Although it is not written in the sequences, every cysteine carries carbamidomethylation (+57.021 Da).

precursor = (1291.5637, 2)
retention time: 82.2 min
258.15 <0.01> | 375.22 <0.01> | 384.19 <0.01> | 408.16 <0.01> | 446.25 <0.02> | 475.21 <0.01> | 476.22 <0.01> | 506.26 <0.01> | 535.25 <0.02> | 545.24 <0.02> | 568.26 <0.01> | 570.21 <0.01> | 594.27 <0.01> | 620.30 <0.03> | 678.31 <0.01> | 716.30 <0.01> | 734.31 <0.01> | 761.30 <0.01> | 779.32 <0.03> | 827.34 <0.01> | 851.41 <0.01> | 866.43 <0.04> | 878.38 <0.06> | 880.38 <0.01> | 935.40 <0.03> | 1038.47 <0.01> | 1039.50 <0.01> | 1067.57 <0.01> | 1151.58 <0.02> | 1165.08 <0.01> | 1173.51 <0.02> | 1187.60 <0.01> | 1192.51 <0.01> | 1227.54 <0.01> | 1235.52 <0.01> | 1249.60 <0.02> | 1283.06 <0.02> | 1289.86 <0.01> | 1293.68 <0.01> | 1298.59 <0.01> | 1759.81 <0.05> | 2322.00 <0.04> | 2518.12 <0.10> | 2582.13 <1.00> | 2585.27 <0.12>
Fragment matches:
m/z 375.22: y3 +VEK
m/z 506.26: y4 +M
m/z 620.30: y5 +N
m/z 866.43: y7 +FV
m/z 1038.47: y9 +GD
m/z 1298.59: y11 +M(ox)L
m/z 2322.00: y21
m/z 476.22: b4
m/z 779.32: b7 +SSE
m/z 878.38: b8 +V
m/z 935.40: b9 +G
m/z 734.31: y13-NH3++
m/z 545.24: b5-H2O
m/z 761.30: b7-H2O
m/z 1283.06: precursor-NH3++
m/z 2582.13: precursor
What it could be:
#1 IM(ox)QSSSEVGYDAM(ox)LGDFVNMVEK [99%]
Formula: C109H172N26O40S3
Bonds covered: 11 of 22
Protein's organism: Bos taurus

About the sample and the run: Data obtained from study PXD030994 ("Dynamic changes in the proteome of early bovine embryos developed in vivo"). Origin (species): Bos taurus. The protease used was trypsin. The instrument was timsTOF Pro.